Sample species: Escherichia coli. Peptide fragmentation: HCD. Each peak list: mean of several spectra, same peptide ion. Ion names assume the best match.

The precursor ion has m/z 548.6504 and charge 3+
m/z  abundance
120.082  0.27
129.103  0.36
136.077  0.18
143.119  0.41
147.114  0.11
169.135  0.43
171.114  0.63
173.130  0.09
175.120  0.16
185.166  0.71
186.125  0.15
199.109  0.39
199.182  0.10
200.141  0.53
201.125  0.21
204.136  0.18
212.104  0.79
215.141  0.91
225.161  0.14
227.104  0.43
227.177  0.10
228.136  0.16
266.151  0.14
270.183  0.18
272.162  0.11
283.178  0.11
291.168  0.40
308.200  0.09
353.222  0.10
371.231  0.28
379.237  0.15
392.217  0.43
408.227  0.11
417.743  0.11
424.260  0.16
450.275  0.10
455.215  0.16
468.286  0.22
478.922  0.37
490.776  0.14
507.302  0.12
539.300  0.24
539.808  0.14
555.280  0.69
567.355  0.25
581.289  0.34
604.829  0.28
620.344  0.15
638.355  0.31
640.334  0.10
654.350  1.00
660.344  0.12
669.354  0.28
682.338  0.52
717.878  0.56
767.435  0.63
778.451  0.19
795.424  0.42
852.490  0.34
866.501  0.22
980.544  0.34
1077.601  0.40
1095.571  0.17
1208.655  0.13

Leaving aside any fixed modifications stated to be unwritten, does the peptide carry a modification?
The answer is no.

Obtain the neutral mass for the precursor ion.
Taking the proton mass 1.00728 off the m/z and then multiplying by 3 gives 1642.929 Da.

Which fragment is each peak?
  147.114 y1 +K
  204.136 y2 +G
  291.168 y3 +S
  392.217 y4 +T
  555.280 y5 +Y
  654.350 y6 +V
  767.435 y7 +I
  866.501 y8 +V
  980.544 y9 +N
  490.776 y9++
  1077.601 y10 +P
  539.300 y10++
  171.114 b2 +VA
  270.183 b3 +V
  371.231 b4 +T
  468.286 b5 +P
  567.355 b6 +V
  778.451 b8 +PN
  129.103 y1-H2O
  186.125 y2-H2O
  353.222 b4-H2O
  450.275 b5-H2O
  143.119 a2
  272.162 internal AVT
  408.227 internal PVPN
  424.260 internal PNVI
  507.302 internal PVPNV
  136.077 imm. Y
  539.808 y10++ isotope

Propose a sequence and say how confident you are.
* VAVTPVPNVIVYTSGK - 99%